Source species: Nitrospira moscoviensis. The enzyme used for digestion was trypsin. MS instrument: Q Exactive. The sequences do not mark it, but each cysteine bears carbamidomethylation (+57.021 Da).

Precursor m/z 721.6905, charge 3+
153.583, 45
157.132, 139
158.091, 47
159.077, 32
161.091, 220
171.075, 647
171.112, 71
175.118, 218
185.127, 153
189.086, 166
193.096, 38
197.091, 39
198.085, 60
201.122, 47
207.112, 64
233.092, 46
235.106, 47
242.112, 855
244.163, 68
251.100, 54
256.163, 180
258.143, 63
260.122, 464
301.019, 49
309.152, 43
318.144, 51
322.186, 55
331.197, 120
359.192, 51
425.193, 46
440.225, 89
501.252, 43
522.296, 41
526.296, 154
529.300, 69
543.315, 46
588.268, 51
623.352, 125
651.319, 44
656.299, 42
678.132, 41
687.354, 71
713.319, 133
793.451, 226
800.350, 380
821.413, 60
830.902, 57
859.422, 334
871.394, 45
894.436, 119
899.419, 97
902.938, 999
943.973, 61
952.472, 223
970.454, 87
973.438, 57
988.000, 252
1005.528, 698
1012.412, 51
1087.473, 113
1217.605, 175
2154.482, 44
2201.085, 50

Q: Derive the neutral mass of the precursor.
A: Taking the proton mass 1.00728 off the m/z and then multiplying by 3 gives 2162.050 Da.

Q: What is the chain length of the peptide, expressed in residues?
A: 21 residues in total.

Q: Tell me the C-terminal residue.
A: Residue: arginine (R).

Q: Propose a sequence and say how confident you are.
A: TSAVSGSEARPDPDAVTISFR (near certain)

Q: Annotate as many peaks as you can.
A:
902.938: y17++
242.112: b3-H2O
1005.528: y9
171.075: b2-H2O
260.122: b3
859.422: y16++
988.000: y19++
793.451: y7
952.472: y18++
161.091: a2
175.118: y1
1217.605: y11
189.086: b2
623.352: y5
331.197: a4
894.436: y17-NH3++
440.225: int ARPD
171.112: int AV
687.354: y12++
207.112: int SF-CO
258.143: int SAV
830.902: y15++
322.186: y2
359.192: b4
201.122: int VT
158.091: y1-NH3
235.106: int SF
522.296: y4
159.077: int SA

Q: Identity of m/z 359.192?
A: mz=359.192; ion=b4; description=the first 4 residues (TSAV), charge 1+

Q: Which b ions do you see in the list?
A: b2, b3 and b4.